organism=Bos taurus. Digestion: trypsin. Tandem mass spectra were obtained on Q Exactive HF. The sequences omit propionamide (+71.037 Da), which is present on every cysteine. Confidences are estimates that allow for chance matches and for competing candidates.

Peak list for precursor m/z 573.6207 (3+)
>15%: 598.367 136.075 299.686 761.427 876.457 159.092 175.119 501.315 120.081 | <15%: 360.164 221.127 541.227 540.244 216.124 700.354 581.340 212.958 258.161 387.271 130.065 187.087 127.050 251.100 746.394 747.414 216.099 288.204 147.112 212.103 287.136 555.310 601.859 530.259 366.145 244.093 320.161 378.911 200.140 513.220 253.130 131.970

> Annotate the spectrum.
175.119 [y1], 387.271 [y3], 501.315 [y4], 598.367 [y5], 299.686 [y5²⁺], 761.427 [y6], 876.457 [y7], 244.093 [b3], 581.340 [y5-NH3], 540.244 [b6-H2O], 541.227 [b6-NH3], 216.099 [a3], 212.103 [int. PN], 287.136 [int. ANT], 136.075 [immonium Y], 159.092 [immonium W]

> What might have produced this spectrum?
GDANTVWVDYPNIVR - near certain

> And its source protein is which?
Pyruvate kinase (PKLR, A0AAA9SCU3), residues 195 to 209.